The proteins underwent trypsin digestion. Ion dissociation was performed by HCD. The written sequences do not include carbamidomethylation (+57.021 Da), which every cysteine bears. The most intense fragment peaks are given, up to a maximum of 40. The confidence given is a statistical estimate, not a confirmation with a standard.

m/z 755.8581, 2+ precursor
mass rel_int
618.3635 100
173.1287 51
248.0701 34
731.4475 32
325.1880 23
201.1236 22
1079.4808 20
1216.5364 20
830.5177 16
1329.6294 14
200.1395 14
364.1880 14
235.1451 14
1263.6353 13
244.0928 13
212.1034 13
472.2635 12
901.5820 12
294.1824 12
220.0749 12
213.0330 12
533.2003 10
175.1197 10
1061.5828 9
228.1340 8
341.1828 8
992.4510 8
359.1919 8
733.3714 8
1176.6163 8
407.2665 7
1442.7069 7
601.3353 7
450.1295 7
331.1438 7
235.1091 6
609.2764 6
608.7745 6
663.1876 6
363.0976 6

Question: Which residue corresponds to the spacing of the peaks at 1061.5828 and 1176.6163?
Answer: The difference is 115.0335, which corresponds to aspartate (D), residue mass 115.0269.

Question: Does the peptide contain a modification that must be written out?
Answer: No modification to report.

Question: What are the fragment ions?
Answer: 294.1824 is y2 | 407.2665 is y3 | 618.3635 is y5 | 731.4475 is y6 | 830.5177 is y7 | 1061.5828 is y9 | 1176.6163 is y10 | 1263.6353 is y11 | 248.0701 is b2 | 450.1295 is b4 | 601.3353 is y5-NH3 | 663.1876 is b6-H2O | 220.0749 is a2 | 200.1395 is NL-CO internal | 212.1034 is PN internal | 228.1340 is NL internal | 325.1880 is IPN internal | 331.1438 is CAV internal | 363.0976 is CSD internal

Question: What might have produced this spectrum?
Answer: SCSDCAVIPNLFK (almost certain)

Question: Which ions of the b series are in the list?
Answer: b2 and b4.

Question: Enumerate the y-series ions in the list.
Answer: y2, y3, y5, y6, y7, y9, y10 and y11.